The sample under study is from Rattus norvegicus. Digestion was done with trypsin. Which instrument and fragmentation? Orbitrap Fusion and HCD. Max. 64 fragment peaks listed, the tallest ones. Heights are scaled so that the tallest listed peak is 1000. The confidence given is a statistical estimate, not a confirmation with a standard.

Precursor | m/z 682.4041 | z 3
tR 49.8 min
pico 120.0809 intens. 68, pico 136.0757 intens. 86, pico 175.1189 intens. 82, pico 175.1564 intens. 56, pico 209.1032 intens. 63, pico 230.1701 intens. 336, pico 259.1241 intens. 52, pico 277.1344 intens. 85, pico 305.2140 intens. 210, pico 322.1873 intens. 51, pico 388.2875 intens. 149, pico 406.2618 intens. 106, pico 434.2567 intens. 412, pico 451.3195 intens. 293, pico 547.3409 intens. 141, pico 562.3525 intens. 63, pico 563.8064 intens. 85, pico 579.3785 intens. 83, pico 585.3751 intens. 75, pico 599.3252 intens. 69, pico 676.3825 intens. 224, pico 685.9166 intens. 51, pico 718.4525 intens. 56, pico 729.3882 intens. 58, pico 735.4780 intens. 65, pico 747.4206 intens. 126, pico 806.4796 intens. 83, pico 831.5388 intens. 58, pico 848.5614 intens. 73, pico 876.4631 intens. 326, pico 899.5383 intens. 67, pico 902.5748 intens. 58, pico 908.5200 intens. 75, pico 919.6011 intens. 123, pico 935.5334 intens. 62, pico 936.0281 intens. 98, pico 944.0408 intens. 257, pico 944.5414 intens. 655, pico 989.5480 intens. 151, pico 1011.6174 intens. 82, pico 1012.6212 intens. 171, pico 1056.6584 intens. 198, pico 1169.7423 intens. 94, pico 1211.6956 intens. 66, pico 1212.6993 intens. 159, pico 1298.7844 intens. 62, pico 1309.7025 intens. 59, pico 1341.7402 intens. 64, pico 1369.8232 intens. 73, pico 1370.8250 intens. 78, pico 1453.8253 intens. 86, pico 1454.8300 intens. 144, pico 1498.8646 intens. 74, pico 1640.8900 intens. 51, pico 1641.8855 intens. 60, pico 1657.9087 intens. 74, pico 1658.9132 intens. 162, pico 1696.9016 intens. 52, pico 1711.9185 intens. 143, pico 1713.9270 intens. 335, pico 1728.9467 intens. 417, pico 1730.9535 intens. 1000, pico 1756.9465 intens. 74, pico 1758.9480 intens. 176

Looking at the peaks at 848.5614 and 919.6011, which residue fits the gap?
It works out to 71.0397, which fits alanine (A) (residue mass 71.0371).

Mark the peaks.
{"451.3195": "y1", "579.3785": "y2", "735.4780": "y3", "848.5614": "y4", "919.6011": "y5", "1056.6584": "y6", "1169.7423": "y7", "585.3751": "y7++", "1298.7844": "y8", "1369.8232": "y9", "1498.8646": "y10", "806.4796": "y11++", "434.2567": "b1", "547.3409": "b2", "676.3825": "b3", "747.4206": "b4", "876.4631": "b5", "989.5480": "b6", "563.8064": "b7++", "599.3252": "b8++", "562.3525": "y2-NH3", "718.4525": "y3-NH3", "831.5388": "y4-NH3", "902.5748": "y5-NH3", "406.2618": "a1", "322.1873": "int(IHA)", "305.2140": "cleaved tag", "1370.8250": "y9 iso1"}

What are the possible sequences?
(tmtpro)-EIEAEIHALRQK(tmtpro)
Est. probability: 0.99

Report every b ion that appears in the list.
b1, b2, b3, b4, b5, b6, b7 and b8.

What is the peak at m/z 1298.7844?
At m/z 1298.7844: y8, corresponding to the last 8 residues (EIHALRQK), charge 1+.

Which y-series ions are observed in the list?
y1, y2, y3, y4, y5, y6, y7, y8, y9, y10 and y11.

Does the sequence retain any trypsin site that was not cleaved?
1 (after R10).